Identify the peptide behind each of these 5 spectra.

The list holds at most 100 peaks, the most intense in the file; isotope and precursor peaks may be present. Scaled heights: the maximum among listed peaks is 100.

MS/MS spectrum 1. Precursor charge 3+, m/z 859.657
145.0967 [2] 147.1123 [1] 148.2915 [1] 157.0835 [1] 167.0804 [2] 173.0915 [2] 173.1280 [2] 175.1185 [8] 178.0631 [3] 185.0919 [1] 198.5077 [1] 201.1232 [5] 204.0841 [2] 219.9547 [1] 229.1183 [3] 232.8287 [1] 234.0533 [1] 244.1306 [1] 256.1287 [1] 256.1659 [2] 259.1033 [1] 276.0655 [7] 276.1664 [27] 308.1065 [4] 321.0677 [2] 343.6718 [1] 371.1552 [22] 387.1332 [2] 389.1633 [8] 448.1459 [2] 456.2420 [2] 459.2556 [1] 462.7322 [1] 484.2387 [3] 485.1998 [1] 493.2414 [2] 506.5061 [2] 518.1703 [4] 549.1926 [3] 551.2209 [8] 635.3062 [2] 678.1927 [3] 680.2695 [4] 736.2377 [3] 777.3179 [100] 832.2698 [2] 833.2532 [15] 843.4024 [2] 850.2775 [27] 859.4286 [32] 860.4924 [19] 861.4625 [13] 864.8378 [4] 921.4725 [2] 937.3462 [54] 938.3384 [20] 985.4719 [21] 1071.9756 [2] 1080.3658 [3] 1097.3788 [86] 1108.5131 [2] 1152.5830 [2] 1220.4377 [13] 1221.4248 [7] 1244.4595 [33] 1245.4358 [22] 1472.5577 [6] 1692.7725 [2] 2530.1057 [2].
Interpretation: TAC[+57.0215]DC[+57.0215]QNPSADLFC[+57.0215]C[+57.0215]PEC[+57.0215]DTR (confidence 99%)
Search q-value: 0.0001
Measured neutral mass: 2575.949 Da
Ions assigned:
145.0967	a2
167.0804	int(PS-H2O)
173.0915	b2
175.1185	y1
185.0919	int(PS)
201.1232	int(DL-CO)
229.1183	int(DL)
256.1287	int(PSA)
276.0655	int(C[+57.0215]D)
276.1664	y2
308.1065	int(FC[+57.0215])
321.0677	int(C[+57.0215]C[+57.0215])
371.1552	int(PSAD)
387.1332	int(C[+57.0215]PE)
389.1633	y6++
448.1459	b4
484.2387	int(PSADL)
549.1926	y8++
551.2209	y4
680.2695	y5
736.2377	b6
777.3179	y6
832.2698	b7-H2O
833.2532	b7-NH3
850.2775	b7
937.3462	y7
1097.3788	y8
1220.4377	b11
1472.5577	y11

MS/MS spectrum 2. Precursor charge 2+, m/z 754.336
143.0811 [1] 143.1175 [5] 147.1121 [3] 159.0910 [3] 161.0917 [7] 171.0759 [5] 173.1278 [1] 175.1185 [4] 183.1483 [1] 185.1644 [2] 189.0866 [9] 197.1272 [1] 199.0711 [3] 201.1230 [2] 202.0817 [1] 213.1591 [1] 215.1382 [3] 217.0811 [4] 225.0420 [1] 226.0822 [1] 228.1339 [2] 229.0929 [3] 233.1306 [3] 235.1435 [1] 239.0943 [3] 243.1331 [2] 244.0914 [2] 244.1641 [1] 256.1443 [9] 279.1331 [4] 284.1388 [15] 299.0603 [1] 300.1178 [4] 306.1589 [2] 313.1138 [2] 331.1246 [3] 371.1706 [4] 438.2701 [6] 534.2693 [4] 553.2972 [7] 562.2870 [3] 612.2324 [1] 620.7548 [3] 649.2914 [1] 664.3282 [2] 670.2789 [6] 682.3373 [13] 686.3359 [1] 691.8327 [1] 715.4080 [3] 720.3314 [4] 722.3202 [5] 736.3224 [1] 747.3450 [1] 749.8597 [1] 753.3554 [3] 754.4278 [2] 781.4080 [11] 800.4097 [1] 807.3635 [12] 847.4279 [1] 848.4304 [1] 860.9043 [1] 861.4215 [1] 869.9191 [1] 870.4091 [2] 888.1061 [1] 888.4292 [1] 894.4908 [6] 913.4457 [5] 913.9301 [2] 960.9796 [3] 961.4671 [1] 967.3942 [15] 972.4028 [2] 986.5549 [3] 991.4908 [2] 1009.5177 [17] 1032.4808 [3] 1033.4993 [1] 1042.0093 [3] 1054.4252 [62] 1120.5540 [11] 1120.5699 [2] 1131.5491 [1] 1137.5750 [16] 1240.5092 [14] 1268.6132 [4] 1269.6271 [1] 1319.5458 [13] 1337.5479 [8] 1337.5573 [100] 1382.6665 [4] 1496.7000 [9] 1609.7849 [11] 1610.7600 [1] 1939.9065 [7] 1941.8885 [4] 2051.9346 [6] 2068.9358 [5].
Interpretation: GLPWSC[+57.0215]SADEVMR (confidence 99%)
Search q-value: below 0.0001
Measured neutral mass: 1506.657 Da
Ions assigned:
143.1175	a2
159.0910	imm W
175.1185	y1
256.1443	int(PW-CO)
284.1388	int(PW)
306.1589	y2
371.1706	int(PWS)
534.2693	y4
620.7548	y10++
649.2914	y5
720.3314	y6
807.3635	y7
967.3942	y8
1054.4252	y9
1240.5092	y10
1319.5458	y11-H2O
1337.5573	y11

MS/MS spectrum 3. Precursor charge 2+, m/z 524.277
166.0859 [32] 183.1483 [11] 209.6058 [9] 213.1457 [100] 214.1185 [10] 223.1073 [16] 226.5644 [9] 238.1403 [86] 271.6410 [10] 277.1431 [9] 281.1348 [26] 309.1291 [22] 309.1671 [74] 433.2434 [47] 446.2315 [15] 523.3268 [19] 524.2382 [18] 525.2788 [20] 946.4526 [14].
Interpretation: GGVVTSNPLGF (confidence 90%)
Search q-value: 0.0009
Measured neutral mass: 1046.539 Da
Ions assigned:
166.0859	y1
214.1185	b3
223.1073	y2
433.2434	y4

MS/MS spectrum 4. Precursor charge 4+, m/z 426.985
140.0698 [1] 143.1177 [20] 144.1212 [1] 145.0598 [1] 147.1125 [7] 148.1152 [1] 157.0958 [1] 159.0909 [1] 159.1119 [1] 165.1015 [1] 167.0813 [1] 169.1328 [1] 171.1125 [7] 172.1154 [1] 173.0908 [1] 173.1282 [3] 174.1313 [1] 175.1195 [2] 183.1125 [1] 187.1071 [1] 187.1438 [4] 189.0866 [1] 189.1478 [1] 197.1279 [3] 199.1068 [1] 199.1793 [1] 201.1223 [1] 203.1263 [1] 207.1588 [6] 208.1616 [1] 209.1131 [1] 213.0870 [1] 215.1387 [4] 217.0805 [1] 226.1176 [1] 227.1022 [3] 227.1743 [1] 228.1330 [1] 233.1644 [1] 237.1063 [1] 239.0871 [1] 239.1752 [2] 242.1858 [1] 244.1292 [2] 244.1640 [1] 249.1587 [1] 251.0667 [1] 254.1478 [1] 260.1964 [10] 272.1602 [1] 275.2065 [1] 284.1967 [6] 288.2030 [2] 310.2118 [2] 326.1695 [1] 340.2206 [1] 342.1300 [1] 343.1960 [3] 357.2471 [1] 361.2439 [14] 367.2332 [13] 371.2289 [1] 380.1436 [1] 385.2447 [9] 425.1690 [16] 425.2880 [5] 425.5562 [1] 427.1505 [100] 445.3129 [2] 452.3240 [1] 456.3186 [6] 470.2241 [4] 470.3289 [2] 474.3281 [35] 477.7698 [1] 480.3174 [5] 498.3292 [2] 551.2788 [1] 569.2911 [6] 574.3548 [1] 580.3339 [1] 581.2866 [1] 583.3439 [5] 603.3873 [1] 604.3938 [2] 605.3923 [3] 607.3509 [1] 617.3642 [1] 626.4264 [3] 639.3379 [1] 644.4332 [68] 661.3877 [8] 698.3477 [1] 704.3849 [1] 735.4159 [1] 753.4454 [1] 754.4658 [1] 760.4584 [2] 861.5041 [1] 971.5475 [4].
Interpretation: KDPEVFQTVSEGLKK (confidence 90%)
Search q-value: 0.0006
Measured neutral mass: 1703.911 Da
Ions assigned:
147.1125	y1
148.1152	y1 isotope
226.1176	b2-H2O
227.1022	b2-NH3
244.1292	b2
275.2065	y2
445.3129	y4
470.2241	b4
551.2788	b5-H2O
569.2911	b5
574.3548	y5
661.3877	y6
698.3477	b6-H2O
760.4584	y7
861.5041	y8
971.5475	y9-H2O

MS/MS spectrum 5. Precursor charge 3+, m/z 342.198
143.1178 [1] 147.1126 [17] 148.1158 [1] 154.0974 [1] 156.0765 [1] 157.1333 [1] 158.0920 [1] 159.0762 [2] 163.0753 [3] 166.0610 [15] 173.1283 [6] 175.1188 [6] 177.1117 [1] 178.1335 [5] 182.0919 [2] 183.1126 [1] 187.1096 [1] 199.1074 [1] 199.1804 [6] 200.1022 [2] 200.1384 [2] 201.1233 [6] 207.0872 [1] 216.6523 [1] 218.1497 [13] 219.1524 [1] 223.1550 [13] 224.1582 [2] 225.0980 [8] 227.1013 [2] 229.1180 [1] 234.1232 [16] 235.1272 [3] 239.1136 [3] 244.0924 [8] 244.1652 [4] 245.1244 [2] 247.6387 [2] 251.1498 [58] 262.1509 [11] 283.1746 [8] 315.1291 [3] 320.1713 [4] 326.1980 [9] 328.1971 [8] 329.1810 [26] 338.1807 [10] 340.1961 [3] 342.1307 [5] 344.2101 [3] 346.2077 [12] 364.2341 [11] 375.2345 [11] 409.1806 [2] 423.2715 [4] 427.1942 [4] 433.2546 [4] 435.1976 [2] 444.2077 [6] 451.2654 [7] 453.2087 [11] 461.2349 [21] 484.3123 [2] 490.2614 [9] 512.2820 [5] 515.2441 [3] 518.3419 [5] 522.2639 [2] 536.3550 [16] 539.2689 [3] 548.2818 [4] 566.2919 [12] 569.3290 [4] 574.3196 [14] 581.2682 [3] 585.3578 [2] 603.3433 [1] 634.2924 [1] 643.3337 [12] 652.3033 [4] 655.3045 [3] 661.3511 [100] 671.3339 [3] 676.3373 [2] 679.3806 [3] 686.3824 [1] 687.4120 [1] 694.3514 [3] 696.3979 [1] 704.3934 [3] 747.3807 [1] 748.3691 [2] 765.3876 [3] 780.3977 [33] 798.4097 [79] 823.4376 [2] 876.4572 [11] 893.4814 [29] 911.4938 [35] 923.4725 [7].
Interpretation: LLHSLDQAK (confidence 99%)
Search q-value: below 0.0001
Measured neutral mass: 1023.572 Da
Ions assigned:
147.1126	y1
148.1158	y1 isotope
199.1804	a2
200.1022	int(QA)
200.1384	y2-H2O
201.1233	y2-NH3
207.0872	int(HS-H2O)
218.1497	y2
219.1524	y2 isotope
223.1550	int(LH-CO)
224.1582	int(LH-CO) isotope
225.0980	int(HS)
229.1180	int(LD)
244.0924	int(DQ)
251.1498	int(LH)
315.1291	int(DQA)
320.1713	int(LHS-H2O)
328.1971	y3-H2O
329.1810	y3-NH3
338.1807	int(LHS)
340.1961	b6++
346.2077	y3
364.2341	b3
423.2715	a4
433.2546	b4-H2O
444.2077	y4-NH3
451.2654	b4
453.2087	int(HSLD)
461.2349	y4
574.3196	y5
661.3511	y6
679.3806	b6
780.3977	y7-H2O
798.4097	y7
893.4814	y8-H2O
911.4938	y8

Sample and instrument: The sample comes from Homo sapiens. Proteins were proteolysed with trypsin. Instrument = Q Exactive.